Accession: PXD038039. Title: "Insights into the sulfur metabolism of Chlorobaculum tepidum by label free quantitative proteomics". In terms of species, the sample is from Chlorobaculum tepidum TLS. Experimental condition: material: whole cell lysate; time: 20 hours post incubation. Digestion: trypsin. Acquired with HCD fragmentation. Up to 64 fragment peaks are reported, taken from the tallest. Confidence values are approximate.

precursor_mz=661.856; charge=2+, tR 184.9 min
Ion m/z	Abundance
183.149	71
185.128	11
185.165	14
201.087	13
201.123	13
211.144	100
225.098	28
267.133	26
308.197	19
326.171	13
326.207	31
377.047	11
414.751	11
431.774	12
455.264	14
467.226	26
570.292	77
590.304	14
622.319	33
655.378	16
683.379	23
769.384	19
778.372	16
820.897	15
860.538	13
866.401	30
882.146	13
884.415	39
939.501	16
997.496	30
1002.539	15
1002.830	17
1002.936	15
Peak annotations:
y3	326.207
b6	622.319
b7	769.384
b8	884.415
b9	997.496
y2-H2O	211.144
y3-H2O	308.197
y6-H2O	683.379
b8-H2O	866.401
internal DIP	326.171
internal PPLF	455.264
internal PPLFD	570.292
Peptide: QDAPPLFDIPLP 0.90
Chemical formula: C63H95N13O18
Monoisotopic mass: 1321.6918 Da
Bond coverage: 4 of 11
From protein: Manganese-dependent ADP-ribose/CDP-alcohol diphosphatase (CT2092, Q8KAR4)
Location: 264-275
Taxon: Chlorobaculum tepidum